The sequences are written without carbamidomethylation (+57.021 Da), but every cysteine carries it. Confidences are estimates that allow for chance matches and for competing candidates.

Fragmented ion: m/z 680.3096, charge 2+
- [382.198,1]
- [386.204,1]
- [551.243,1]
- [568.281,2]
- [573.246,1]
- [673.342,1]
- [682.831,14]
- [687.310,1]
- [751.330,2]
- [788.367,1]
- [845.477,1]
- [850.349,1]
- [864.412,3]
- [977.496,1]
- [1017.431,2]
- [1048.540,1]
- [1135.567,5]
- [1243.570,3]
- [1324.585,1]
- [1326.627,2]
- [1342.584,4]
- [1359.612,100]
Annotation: 673.34 is y5, 1017.43 is y8 +DDN, 573.25 is b4, 850.35 is b6 +NY, 1359.61 is parent
ID: WRDDNYFTSR (confidence 90%)
Precursor mass error: +3.1 ppm | Cleavage: one end was not made by the enzyme

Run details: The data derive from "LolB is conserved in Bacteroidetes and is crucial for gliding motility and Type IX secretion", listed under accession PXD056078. Species sampled: Flavobacterium johnsoniae. Protein digestion was performed with trypsin. Instrument of acquisition: timsTOF Pro.